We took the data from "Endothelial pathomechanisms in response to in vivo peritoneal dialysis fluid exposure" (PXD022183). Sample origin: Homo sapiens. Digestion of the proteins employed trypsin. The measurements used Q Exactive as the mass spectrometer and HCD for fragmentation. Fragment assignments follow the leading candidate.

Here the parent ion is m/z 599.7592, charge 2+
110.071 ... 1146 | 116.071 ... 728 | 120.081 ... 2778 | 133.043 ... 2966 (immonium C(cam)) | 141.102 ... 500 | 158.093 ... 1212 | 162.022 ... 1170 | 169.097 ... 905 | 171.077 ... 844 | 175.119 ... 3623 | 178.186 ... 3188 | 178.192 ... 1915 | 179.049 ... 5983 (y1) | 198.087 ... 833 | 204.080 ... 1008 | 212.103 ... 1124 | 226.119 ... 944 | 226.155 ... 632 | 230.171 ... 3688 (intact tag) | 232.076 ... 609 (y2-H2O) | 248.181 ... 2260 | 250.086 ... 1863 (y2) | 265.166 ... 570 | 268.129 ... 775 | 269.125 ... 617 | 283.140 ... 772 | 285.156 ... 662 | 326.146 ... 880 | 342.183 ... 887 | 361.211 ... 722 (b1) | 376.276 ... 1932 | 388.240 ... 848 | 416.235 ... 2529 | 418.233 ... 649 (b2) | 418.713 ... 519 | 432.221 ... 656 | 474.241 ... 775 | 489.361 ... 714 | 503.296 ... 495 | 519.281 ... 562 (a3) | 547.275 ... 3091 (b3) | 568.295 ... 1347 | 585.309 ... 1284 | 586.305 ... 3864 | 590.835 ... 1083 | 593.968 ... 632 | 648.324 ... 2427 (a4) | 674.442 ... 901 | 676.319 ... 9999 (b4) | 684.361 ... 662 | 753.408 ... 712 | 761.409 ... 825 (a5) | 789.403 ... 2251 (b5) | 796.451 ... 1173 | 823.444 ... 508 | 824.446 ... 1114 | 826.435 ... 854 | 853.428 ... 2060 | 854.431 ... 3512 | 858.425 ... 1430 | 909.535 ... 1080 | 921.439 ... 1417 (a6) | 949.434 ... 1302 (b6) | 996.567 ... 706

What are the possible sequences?
[TMT6plex]-MGEEIC[Carbamidomethyl]AC[Carbamidomethyl]
Reliability: firm, 99%
Close rivals: none close

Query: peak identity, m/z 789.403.
The ion b5 gives the peak at m/z 789.403; it corresponds to the first 5 residues (MGEEI), charge 1+.

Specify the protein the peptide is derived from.
Medium-chain acyl-CoA ligase ACSF2, mitochondrial (ACSF2, Q96CM8), residues 548 to 555.

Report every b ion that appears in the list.
b1, b2, b3, b4, b5 and b6.

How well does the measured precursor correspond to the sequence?
The expected m/z is 599.7588, making the error +0.6 ppm.